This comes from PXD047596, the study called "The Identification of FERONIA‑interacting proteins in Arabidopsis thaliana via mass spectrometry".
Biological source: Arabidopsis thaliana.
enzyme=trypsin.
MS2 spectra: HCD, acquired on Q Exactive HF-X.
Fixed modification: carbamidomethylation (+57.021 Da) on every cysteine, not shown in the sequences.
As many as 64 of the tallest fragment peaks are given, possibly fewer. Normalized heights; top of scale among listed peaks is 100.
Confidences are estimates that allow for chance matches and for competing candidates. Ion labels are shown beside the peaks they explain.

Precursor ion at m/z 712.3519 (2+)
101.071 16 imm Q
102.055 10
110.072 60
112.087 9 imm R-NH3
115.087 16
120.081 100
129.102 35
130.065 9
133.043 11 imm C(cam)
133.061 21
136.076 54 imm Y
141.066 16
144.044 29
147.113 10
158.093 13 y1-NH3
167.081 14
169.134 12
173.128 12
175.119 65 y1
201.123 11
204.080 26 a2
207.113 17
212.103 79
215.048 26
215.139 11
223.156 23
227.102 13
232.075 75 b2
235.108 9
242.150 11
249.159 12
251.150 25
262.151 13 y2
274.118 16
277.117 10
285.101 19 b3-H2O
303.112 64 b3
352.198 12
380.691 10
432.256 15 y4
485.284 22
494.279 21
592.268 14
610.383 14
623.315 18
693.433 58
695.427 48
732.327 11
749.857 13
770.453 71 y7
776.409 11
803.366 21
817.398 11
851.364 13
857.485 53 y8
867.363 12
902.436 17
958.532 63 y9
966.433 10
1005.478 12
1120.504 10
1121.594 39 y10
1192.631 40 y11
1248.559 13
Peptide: ACAYTSPLQGISR [near certain, 99%]
Explained intensity: 40% | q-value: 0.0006 | Observed mass: 1422.689 Da | Order not fixed by the main ion series: A1-C2, P7-Q9, G10-I11